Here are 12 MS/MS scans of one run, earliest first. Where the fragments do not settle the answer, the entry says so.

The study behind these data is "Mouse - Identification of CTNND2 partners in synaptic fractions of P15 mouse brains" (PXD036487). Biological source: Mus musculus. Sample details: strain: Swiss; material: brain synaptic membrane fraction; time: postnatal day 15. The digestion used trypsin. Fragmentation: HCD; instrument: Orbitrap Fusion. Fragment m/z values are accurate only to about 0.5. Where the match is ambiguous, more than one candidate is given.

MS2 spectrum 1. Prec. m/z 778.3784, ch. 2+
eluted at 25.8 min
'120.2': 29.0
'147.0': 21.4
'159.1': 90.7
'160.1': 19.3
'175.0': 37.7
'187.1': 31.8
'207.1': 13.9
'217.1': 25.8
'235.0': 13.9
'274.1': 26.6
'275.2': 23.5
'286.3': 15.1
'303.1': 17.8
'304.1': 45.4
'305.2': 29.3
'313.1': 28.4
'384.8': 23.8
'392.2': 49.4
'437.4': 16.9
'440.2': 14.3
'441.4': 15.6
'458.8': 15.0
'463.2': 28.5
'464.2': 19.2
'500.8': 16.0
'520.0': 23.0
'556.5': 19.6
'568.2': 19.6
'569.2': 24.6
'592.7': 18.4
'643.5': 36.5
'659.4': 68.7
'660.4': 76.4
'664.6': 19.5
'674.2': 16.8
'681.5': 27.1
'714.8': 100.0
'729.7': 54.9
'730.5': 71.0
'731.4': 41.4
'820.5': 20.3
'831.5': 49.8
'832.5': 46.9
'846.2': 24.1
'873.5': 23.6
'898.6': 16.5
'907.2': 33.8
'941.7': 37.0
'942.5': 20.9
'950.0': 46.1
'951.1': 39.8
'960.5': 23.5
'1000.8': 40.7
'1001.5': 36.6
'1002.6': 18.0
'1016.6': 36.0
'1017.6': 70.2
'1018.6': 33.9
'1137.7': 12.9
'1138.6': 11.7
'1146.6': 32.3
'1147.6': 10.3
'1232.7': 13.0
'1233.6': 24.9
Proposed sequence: SSFSEGQTAPVASGTK as its M+2 isotope
Match confidence: 0.99
Elemental formula: C65H104N18O26
Calculated mass: 1552.7369 Da
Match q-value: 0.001
Interpreted peaks: 120.2 is F immonium, 147.0 is y1 or a2, 175.0 is b2, 304.1 is b3-H2O, 305.2 is y3, 392.2 is y4, 463.2 is y5, 659.4 is y7, 681.5 is y14-H2O^2, 730.5 is y8, 731.4 is y8 iso1, 831.5 is y9, 1016.6 is y11, 1232.7 is y13

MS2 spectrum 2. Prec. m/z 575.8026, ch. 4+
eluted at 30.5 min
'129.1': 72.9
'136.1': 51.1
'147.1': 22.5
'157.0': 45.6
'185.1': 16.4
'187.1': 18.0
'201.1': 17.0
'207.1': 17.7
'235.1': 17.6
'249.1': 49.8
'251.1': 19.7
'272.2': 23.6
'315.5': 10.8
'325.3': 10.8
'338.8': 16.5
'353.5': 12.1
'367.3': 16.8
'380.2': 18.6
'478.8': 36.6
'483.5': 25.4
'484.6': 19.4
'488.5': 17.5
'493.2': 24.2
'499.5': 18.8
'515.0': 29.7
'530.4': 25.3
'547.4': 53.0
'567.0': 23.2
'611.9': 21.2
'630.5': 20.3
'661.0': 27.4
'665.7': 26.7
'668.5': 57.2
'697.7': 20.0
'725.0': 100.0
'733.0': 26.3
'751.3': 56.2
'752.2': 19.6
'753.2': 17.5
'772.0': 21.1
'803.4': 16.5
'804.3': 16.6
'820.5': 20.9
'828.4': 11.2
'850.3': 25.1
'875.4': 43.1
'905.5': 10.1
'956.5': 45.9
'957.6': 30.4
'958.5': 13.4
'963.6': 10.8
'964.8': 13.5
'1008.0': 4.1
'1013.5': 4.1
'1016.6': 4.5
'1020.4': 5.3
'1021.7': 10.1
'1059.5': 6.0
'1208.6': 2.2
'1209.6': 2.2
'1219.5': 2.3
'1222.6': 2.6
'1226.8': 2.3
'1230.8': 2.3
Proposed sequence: HILEGGSGVIIEHPGEESPGRK as its M+2 isotope
Match confidence: 0.99
Elemental formula: C99H160N30O33
Calculated mass: 2297.1764 Da
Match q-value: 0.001
Interpreted peaks: 129.1 is y1-H2O, 147.1 is y1, 251.1 is b2, 478.8 is y9^2, 493.2 is b4, 547.4 is y10^2, 611.9 is y11^2, 668.5 is y12^2, 725.0 is y13^2, 751.3 is b8, 752.2 is b8 iso1, 850.3 is b9, 875.4 is y17^2, 956.5 is y9, 957.6 is y9 iso1, 963.6 is b10, 1222.6 is y11

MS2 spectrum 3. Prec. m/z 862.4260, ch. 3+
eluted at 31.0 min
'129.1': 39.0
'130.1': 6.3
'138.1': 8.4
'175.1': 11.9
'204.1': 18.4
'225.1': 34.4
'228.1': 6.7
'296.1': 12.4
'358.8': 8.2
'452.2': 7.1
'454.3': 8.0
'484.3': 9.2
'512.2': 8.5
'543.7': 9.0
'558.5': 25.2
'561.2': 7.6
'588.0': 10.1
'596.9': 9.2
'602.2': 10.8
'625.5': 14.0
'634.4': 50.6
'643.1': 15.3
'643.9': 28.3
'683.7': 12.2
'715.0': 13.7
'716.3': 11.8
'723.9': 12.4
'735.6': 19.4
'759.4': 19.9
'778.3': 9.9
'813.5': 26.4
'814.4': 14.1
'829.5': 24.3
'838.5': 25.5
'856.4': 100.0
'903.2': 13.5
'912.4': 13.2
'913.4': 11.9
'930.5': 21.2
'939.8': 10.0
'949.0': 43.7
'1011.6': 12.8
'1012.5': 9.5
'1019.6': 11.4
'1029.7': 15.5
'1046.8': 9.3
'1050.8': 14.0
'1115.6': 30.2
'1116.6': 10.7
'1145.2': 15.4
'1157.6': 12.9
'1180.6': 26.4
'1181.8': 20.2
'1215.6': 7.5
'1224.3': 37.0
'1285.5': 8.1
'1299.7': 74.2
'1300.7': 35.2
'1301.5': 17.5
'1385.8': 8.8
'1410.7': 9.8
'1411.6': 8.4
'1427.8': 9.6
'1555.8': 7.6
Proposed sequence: HSATSTMLTVKQPSPATSPTPSSDR as its M+1 isotope
Match confidence: 0.99
Elemental formula: C107H178N32O40S
Calculated mass: 2583.2599 Da
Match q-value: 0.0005
Interpreted peaks: 175.1 is y1, 225.1 is b2, 296.1 is b3, 358.8 is b7^2, 484.3 is b5, 558.5 is y11^2, 561.2 is y5, 602.2 is y12^2, 634.4 is b12-H2O^2, 716.3 is b7, 735.6 is b14^2, 759.4 is y7, 778.3 is y15^2, 856.4 is prec-H2O^3, 912.4 is b9-H2O, 930.5 is b9, 1011.6 is b10-H2O, 1012.5 is b10-H2O iso1, 1115.6 is y11, 1116.6 is y11 iso1, 1145.2 is y22^2, 1157.6 is b11, 1180.6 is y23^2, 1224.3 is y24^2, 1299.7 is y13, 1300.7 is y13 iso1, 1410.7 is y14-NH3, 1411.6 is y14-NH3 iso1, 1427.8 is y14, 1555.8 is y15

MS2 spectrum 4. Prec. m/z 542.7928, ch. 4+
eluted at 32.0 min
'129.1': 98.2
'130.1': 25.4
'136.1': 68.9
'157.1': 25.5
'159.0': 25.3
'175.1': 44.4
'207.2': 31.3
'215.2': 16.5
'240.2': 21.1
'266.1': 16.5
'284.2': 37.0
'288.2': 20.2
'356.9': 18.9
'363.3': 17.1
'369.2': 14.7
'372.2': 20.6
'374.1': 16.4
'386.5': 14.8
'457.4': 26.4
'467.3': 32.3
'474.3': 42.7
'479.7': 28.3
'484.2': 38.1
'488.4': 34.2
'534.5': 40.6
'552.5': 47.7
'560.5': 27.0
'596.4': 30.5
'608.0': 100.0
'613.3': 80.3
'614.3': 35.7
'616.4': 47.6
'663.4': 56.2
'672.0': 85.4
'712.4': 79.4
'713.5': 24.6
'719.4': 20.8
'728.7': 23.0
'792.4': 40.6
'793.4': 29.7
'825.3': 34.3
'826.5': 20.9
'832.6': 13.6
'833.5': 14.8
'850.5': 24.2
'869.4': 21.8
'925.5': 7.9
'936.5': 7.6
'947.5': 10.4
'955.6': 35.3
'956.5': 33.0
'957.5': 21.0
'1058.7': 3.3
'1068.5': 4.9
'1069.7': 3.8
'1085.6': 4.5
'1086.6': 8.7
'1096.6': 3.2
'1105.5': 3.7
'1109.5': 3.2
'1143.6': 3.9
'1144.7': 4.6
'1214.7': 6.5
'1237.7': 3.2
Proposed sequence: KETDIRSQQQQLVESLHK as its M+1 isotope
Match confidence: 0.99
Elemental formula: C91H155N29O32
Calculated mass: 2166.1393 Da
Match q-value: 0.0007
Interpreted peaks: 129.1 is y1-H2O, 240.2 is b2-H2O, 266.1 is y2-H2O, 284.2 is y2, 363.3 is b9^3 or b6-H2O^2, 372.2 is b6^2, 474.3 is b4, 479.7 is b8^2, 484.2 is y4, 608.0 is b10^2, 613.3 is y5, 614.3 is y5 iso1, 672.0 is b11^2, 712.4 is y6, 713.5 is y6 iso1, 719.4 is b12-H2O^2, 728.7 is b12^2, 825.3 is y7, 826.5 is y7 iso1, 833.5 is b14-H2O^2, 936.5 is y8-NH3, 955.6 is y16^2, 1068.5 is b9-H2O, 1069.7 is b9-H2O iso1, 1086.6 is b9, 1214.7 is b10

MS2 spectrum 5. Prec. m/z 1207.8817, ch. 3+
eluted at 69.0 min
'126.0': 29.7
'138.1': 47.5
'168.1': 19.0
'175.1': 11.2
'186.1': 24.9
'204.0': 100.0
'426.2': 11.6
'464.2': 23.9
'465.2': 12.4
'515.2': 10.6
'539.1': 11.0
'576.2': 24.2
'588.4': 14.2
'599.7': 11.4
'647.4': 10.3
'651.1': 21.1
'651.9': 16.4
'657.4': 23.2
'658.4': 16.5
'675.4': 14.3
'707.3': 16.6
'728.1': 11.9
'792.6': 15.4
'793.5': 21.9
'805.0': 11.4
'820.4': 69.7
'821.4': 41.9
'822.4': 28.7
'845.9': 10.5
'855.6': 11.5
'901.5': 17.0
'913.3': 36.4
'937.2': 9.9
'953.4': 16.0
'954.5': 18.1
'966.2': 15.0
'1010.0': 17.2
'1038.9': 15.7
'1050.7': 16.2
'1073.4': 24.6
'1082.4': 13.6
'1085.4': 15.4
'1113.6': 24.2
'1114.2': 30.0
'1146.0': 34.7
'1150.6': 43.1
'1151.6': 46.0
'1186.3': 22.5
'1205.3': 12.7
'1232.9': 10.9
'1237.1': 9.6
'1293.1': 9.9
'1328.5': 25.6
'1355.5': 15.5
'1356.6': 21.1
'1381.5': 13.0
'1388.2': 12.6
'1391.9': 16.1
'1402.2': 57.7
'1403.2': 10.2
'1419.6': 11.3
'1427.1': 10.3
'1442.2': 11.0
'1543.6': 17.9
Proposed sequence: HQVVQDLPPANTFVGTGDTTSTGSEQ[Deamidated]YSDYSYR
Match confidence: 0.75
Competing matches: other (0.25)
Interpreted peaks: 175.1 is y1, 464.2 is b4, 588.4 is y4, 651.1 is b12^2, 707.3 is b6, 820.4 is b7, 821.4 is b7 iso1, 953.4 is y7, 1010.0 is y18^2, 1082.4 is y8, 1085.4 is b10, 1355.5 is y11, 1543.6 is y13

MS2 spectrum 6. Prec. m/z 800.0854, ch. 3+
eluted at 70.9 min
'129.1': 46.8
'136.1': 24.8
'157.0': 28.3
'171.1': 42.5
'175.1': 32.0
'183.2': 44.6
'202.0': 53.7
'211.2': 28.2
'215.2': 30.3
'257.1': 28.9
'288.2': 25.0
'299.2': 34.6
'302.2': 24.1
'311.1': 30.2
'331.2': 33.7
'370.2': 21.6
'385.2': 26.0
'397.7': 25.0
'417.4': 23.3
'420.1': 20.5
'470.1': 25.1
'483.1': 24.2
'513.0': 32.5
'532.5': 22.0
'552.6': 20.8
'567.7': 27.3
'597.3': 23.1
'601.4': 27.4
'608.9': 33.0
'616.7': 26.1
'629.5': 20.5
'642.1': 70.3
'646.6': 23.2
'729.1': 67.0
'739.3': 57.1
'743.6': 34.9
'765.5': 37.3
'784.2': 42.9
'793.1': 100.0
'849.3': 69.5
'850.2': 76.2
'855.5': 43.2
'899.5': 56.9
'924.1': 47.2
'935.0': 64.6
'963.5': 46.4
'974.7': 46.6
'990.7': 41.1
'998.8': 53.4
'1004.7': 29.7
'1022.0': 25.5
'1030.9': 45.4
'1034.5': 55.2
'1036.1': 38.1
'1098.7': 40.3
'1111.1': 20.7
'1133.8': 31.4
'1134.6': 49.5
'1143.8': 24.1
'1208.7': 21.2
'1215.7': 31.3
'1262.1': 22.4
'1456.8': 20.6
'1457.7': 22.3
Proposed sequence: NSEAQAVIQGALNASEATPKELR as its M+1 isotope
Match confidence: 0.90
Competing matches: NSEAQAVIQ[Deamidated]GALNASEATPKELR (0.05)
Either deamidation, or the instrument picked a heavier isotope.
Elemental formula: C100H169N31O37
Calculated mass: 2396.2296 Da
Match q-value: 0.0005
Interpreted peaks, assuming the first: 175.1 is y1, 288.2 is y2, 331.2 is b3, 385.2 is b4-NH3, 417.4 is y3, 601.4 is b6, 729.1 is y14^2, 743.6 is y6, 793.1 is y15^2, 899.5 is y17^2, 998.8 is y19^2, 1030.9 is y9, 1034.5 is y20^2, 1098.7 is y21^2, 1215.7 is y11, 1456.8 is y14, 1457.7 is y14 iso1

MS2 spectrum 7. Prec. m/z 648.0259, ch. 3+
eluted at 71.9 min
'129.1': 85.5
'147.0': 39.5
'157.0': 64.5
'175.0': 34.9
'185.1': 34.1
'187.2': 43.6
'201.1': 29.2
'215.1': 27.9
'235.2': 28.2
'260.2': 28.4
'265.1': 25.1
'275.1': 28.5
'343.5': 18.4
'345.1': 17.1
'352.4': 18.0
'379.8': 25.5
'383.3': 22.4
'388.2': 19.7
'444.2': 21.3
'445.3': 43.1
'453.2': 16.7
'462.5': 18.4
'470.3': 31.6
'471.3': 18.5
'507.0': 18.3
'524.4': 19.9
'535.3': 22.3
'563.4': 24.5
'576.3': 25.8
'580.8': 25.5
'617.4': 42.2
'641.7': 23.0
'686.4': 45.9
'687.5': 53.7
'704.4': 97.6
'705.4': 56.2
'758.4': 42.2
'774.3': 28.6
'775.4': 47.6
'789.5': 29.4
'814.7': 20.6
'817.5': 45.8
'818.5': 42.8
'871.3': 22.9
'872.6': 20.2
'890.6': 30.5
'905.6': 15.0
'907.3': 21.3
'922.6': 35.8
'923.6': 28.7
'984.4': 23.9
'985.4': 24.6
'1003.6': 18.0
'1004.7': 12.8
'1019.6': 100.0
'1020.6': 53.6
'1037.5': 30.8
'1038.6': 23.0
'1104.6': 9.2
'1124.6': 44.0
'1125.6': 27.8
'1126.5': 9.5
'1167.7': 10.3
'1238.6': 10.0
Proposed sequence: RLISFSLSDFQAMGLKK as its M+1 isotope
Match confidence: 0.99
Elemental formula: C88H145N23O24S
Calculated mass: 1940.0554 Da
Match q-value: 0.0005
Interpreted peaks: 129.1 is a1 or y1-H2O, 147.0 is y1, 275.1 is y2, 383.3 is b3, 388.2 is y3, 444.2 is b8-NH3^2 or b8-H2O^2, 445.3 is y4, 470.3 is b4, 576.3 is y5, 617.4 is b5, 641.7 is prec-H2O^3, 686.4 is b6-H2O, 704.4 is b6, 705.4 is b6 iso1, 758.4 is y7-NH3, 775.4 is y7, 789.5 is a7, 817.5 is b7, 922.6 is y8, 1019.6 is b9, 1020.6 is b9 iso1, 1037.5 is y9, 1038.6 is y9 iso1, 1124.6 is y10, 1125.6 is y10 iso1

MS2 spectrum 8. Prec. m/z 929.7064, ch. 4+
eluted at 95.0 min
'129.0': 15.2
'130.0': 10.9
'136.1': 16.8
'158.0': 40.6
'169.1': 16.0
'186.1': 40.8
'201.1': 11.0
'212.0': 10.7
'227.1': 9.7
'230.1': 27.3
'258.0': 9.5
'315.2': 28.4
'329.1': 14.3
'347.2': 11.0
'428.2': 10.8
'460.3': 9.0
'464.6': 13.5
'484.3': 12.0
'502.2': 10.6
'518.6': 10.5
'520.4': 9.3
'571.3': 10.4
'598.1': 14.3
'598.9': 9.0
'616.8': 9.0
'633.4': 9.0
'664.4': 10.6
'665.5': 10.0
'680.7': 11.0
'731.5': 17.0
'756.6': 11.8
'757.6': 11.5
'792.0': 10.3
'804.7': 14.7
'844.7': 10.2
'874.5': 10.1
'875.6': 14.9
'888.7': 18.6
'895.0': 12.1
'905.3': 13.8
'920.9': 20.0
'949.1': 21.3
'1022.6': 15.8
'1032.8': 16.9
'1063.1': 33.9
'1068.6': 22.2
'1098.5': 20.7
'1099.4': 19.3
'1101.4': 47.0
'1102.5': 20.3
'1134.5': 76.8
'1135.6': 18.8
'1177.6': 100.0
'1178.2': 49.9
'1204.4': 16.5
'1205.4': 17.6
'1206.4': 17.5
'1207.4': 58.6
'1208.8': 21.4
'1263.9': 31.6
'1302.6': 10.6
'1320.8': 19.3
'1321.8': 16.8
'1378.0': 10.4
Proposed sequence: NAEVDYRIIDGDGTDMFDIITEKDTQEGIITVK as its M+1 isotope
Match confidence: 0.90
Elemental formula: C160H256N40O59S
Calculated mass: 3713.7982 Da
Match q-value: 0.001
Interpreted peaks: 129.0 is y1-H2O, 136.1 is Y immonium, 158.0 is a2, 169.1 is b2-NH3, 186.1 is b2, 315.2 is b3, 347.2 is y3, 460.3 is y4, 731.5 is y13^2, 844.7 is y15^2, 874.5 is b16-H2O^2, 1063.1 is y28^3, 1098.5 is y19^2, 1101.4 is y29^3, 1134.5 is y30^3, 1177.6 is y21^2 or y31^3, 1178.2 is b21^2, 1263.9 is y23^2, 1378.0 is y25^2

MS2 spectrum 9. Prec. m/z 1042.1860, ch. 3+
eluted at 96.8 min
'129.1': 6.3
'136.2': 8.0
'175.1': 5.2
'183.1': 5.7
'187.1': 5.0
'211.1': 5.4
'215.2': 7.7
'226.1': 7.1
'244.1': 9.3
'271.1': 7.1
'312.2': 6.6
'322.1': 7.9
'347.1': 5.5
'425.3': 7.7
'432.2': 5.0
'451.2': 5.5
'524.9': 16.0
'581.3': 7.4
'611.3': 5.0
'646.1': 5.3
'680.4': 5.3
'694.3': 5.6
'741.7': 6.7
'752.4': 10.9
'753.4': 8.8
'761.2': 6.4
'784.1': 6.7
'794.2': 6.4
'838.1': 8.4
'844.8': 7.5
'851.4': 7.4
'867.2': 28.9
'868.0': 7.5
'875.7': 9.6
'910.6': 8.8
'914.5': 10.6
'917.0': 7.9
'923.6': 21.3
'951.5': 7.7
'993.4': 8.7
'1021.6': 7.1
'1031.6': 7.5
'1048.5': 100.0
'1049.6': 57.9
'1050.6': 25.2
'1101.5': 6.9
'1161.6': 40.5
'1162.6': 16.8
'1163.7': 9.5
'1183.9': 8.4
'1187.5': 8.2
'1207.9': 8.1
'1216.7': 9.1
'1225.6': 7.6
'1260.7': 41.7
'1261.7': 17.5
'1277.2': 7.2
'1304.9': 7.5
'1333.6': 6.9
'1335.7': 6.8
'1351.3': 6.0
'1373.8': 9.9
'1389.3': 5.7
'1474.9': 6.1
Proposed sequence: GTGMIGYFGHSLGQDQTIVLPAQGMIEFR as its M+1 isotope
Match confidence: 0.99
Elemental formula: C139H215N37O41S2
Calculated mass: 3122.5318 Da
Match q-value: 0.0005
Interpreted peaks: 136.2 is Y immonium, 175.1 is y1, 226.1 is y3^2, 322.1 is y2, 347.1 is b4, 432.2 is a5, 451.2 is y3, 524.9 is y9^2, 581.3 is y10^2, 611.3 is b12^2, 680.4 is b7, 752.4 is y6, 867.2 is b17-H2O^2, 875.7 is b17^2, 914.5 is y16-H2O^2, 923.6 is y16^2 or b18-H2O^2, 951.5 is y8, 993.4 is a10, 1021.6 is b10, 1031.6 is y9-NH3, 1048.5 is y9, 1049.6 is y9 iso1, 1161.6 is y10, 1162.6 is y10 iso1, 1260.7 is y11, 1261.7 is y11 iso1, 1373.8 is y12, 1389.3 is y25^2

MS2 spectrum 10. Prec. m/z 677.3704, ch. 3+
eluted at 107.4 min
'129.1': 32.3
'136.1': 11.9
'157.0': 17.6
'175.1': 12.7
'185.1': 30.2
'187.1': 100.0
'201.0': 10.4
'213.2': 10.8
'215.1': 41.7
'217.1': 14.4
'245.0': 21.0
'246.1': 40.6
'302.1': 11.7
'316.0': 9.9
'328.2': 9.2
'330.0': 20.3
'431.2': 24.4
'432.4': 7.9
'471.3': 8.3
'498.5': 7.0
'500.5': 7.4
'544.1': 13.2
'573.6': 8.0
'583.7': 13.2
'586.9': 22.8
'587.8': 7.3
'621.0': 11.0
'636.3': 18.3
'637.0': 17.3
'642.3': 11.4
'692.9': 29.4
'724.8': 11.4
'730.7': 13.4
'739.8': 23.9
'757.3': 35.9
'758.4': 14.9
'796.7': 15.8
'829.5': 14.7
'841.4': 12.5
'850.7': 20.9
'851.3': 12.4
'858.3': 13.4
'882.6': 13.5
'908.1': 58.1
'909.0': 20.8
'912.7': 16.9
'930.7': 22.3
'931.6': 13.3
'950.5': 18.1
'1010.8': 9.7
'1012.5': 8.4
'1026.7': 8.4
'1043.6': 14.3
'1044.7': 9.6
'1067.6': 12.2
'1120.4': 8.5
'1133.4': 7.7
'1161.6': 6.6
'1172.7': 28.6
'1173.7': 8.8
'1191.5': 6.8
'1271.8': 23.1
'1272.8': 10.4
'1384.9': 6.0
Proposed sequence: TLDWEIVELTNKLLDAR as its M+1 isotope
Match confidence: 0.99
Elemental formula: C91H149N23O29
Calculated mass: 2028.0892 Da
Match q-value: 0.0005
Interpreted peaks: 175.1 is y1, 187.1 is a2, 215.1 is b2, 246.1 is y2, 302.1 is a3, 330.0 is b3, 586.9 is y10^2, 636.3 is y11^2, 692.9 is y12^2, 757.3 is y13^2, 829.5 is y7, 850.7 is y14^2, 908.1 is y15^2, 930.7 is y8, 931.6 is y8 iso1, 1043.6 is y9, 1044.7 is y9 iso1, 1172.7 is y10, 1173.7 is y10 iso1, 1271.8 is y11, 1272.8 is y11 iso1, 1384.9 is y12

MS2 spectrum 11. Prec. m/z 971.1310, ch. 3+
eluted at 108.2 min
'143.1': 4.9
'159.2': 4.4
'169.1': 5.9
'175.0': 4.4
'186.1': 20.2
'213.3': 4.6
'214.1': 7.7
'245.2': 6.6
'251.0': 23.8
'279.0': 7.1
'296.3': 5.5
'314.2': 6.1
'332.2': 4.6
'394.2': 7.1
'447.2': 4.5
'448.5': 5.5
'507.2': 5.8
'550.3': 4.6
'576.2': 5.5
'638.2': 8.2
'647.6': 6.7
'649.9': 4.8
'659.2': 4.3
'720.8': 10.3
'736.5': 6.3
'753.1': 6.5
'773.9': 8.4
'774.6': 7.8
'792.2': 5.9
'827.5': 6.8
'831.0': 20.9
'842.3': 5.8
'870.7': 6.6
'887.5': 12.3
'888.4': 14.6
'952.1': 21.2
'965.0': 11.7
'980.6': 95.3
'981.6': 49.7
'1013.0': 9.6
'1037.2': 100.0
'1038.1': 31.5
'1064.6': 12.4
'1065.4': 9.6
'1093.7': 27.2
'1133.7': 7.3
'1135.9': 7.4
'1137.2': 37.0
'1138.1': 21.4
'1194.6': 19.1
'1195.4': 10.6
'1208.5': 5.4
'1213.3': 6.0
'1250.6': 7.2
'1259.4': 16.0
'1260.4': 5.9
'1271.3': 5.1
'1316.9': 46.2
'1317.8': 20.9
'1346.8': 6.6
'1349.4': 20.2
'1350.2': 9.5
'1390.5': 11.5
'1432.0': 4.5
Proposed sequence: MFDEDSILGELNGPLREEIVNFNCR as its M+1 isotope
Match confidence: 0.99
Elemental formula: C125H196N34O42S2
Calculated mass: 2909.3688 Da
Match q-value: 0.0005
Interpreted peaks: 175.0 is y1, 251.0 is a2, 279.0 is b2, 394.2 is b3, 638.2 is b5, 736.5 is y12-H2O^2, 773.9 is y13^2, 831.0 is y14^2, 887.5 is y15^2, 952.1 is y16^2, 965.0 is prec-H2O^3, 980.6 is y17^2, 1037.2 is y18^2, 1093.7 is y19^2, 1137.2 is y20^2, 1194.6 is y21^2, 1250.6 is b11, 1259.4 is y22^2, 1316.9 is y23^2, 1390.5 is y24^2

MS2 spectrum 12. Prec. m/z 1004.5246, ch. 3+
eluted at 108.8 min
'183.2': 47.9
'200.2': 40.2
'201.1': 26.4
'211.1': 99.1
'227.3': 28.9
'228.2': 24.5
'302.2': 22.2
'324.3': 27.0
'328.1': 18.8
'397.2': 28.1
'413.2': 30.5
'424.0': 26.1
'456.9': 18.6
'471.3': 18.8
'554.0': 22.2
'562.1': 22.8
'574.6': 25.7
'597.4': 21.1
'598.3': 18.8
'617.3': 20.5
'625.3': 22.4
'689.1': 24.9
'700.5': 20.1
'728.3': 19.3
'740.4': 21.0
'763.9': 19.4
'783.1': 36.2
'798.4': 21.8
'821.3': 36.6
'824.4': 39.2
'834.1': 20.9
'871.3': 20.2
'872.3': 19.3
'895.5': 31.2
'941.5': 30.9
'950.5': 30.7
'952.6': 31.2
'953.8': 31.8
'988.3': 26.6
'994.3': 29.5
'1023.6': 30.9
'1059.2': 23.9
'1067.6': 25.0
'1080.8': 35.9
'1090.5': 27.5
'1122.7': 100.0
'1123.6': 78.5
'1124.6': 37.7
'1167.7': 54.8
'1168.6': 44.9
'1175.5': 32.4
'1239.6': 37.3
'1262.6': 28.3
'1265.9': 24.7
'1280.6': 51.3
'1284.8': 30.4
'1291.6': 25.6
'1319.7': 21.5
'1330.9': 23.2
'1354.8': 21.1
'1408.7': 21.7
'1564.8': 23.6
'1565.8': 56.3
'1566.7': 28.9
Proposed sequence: GAFHLAVQAQVPIIPIVMSSYQDFYSK as its M+2 isotope
Match confidence: 0.90
Elemental formula: C141H213N33O38S
Calculated mass: 3008.5470 Da
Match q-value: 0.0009
Interpreted peaks: 397.2 is y3, 413.2 is b4, 562.1 is b11^2, 597.4 is b6, 783.1 is y13^2, 824.4 is b8, 895.5 is b9, 950.5 is y7, 994.3 is y17^2, 1023.6 is b10, 1122.7 is b11, 1123.6 is b11 iso1, 1564.8 is y13